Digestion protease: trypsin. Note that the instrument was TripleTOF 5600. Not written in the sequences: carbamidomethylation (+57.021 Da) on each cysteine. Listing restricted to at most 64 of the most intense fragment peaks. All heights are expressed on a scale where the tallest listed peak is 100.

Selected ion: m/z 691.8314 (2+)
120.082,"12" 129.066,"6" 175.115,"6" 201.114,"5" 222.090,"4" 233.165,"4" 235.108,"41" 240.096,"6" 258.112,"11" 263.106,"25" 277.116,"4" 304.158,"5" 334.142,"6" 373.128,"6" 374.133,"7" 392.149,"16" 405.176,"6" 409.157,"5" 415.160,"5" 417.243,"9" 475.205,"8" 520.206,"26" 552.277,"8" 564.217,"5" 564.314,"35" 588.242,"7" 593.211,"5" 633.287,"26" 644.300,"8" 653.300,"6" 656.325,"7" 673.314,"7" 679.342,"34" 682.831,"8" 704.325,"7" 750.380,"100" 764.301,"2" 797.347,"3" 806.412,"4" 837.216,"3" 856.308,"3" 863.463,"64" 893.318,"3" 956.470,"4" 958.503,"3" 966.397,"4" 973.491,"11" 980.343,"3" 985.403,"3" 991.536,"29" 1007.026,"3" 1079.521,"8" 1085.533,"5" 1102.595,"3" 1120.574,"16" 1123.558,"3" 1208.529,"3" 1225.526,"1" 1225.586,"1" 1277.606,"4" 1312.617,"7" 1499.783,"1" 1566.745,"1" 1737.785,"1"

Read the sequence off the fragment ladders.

In neutral form, the 2+ precursor at m/z 691.8314 has a mass of 1381.648 Da.

y ions in order from the C-terminus, measured from water plus a proton (19.018):
y2 304.158: +285.140 = a gap that may be E + R, or V + W (this step gives no order)
y3 417.243: +113.085 = L/I
y4 564.314: +147.071 = F
y5 679.342: +115.028 = D
y6 750.380: +71.038 = A
y7 863.463: +113.083 = L/I
y8 991.536: +128.073 = Q
y9 1120.574: +129.038 = E
Delta mass, final y ion to intact peptide (MH+): 262.08 = a gap that may be D + F, or D + M(+15.99), or M + M (this step gives no order)

b series, reading in from the N-terminus, initial value a proton (1.007):
b2 263.106: +262.099 = a gap that may be D + F, or M + M (this step gives no order)
b3 392.149: +129.043 = E
b4 520.206: +128.057 = Q
b5 633.287: +113.081 = L/I
b6 704.325: +71.038 = A
b? 1079.521: +375.196 = residues not identified by this step
Step from the final b ion to the whole peptide (MH+ - H2O): 285.12 = a gap that may be E + R (this step gives no order)

Combined: [262.099]EQLADFL[285.140]. These steps give only the mass of each gap. L is written for L/I.

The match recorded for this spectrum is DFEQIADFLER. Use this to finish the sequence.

The gap of 262.099 is DF, calculated 262.095.
The gap of 285.140 is ER, calculated 285.144.
Peptide mass: 1381.651 Da (calculated).

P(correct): 99%
What each peak is:
120.082: immonium F
235.108: a2
263.106: b2
304.158: y2
334.142: int ADF
374.133: b3-H2O
392.149: b3
405.176: int FEQ
417.243: y3
520.206: b4
552.277: y9-NH3²⁺
564.314: y4
633.287: b5
679.342: y5
682.831: precursor-H2O²⁺
704.325: b6
750.380: y6
863.463: y7
973.491: y8-H2O
991.536: y8
1079.521: b9
1120.574: y9
1208.529: b10